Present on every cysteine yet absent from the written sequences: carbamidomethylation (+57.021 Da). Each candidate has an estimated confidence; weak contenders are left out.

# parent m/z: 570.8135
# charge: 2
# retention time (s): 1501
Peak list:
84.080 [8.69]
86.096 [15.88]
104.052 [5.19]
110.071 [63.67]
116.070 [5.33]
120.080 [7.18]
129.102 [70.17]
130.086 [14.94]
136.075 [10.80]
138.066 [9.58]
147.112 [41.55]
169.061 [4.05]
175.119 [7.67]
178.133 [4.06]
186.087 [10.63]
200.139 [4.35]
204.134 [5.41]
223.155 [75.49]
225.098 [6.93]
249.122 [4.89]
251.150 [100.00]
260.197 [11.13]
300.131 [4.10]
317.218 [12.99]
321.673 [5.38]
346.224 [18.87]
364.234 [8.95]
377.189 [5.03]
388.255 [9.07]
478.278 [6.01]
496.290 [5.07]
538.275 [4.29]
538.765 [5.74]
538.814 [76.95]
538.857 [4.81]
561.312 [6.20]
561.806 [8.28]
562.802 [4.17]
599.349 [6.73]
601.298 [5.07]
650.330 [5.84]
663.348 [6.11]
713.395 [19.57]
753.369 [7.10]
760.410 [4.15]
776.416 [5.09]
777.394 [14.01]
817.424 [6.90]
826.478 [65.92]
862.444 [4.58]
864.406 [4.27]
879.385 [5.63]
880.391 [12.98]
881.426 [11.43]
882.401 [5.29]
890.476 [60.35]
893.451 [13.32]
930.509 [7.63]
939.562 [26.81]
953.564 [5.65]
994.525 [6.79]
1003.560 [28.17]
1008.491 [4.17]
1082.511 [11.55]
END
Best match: HLLNM[Oxidation]QAGLK (prob. 99%)
Calculated mass: 1139.6121 Da | Error: +0.3 ppm | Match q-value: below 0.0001 | Neutral mass: 1139.612 Da | Order taken from the database: M5-Q6
What each peak is: 84.080 is immonium K-NH3 | 86.096 is immonium L/I | 104.052 is immonium M | 110.071 is immonium H | 129.102 is y1-H2O | 130.086 is y1-NH3 | 147.112 is y1 | 223.155 is a2 | 251.150 is b2 | 260.197 is y2 | 317.218 is y3 | 346.224 is b3-H2O | 364.234 is b3 | 377.189 is b6^2 | 388.255 is y4 | 478.278 is b4 | 538.814 is precursor-CH4SO^2 | 561.312 is b5-CH4SO | 561.806 is precursor-H2O^2 | 599.349 is y6-CH4SO | 663.348 is y6 | 713.395 is y7-CH4SO | 753.369 is b6 | 760.410 is b7-CH4SO | 777.394 is y7 | 826.478 is y8-CH4SO | 864.406 is b8-NH3 | 881.426 is b8 | 890.476 is y8 | 930.509 is b9-CH4SO | 939.562 is y9-CH4SO | 1003.560 is y9

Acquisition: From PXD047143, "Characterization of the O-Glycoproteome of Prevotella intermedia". The sample was sourced from Prevotella intermedia ATCC 25611 = DSM 20706. Sample details: strain: ATCC 25611. Peptides were generated by digestion with trypsin. Instrument of acquisition: Orbitrap Fusion Lumos.